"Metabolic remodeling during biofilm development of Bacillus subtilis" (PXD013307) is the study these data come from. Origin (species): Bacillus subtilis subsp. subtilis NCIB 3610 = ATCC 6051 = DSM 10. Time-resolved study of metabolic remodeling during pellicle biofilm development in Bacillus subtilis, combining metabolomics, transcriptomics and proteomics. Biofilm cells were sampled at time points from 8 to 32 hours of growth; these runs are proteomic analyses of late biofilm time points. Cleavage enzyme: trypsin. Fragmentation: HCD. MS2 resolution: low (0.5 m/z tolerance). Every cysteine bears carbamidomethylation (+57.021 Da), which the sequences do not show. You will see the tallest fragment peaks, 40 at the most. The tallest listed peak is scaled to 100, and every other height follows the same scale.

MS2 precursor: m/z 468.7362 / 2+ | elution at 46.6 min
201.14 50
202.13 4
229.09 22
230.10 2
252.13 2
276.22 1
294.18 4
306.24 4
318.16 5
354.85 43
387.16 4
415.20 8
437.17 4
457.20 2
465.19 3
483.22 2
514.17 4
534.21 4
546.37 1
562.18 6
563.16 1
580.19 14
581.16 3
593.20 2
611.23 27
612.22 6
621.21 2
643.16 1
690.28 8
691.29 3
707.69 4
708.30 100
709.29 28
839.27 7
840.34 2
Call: PMPPGYFK (prob. 99%)
Modifications: none | Precursor error: +0.4 ppm | Backbone bonds with an ion: 6 of 7 | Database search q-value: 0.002 | Species: Bacillus subtilis | Precursor neutral mass: 935.458 Da | Residues the ladder does not order: F7-K8
Identified fragments: a2+ at 201.14, b2+ at 229.09, y2+ at 294.18, y5++ at 306.24, y6++ at 354.85, y3+ at 457.20, y4+ at 514.17, y5+ at 611.23, y5+ 13C at 612.22, y6-H2O+ at 690.28, y6+ at 708.30, y6+ 13C at 709.29, y7+ at 839.27, y7+ 13C at 840.34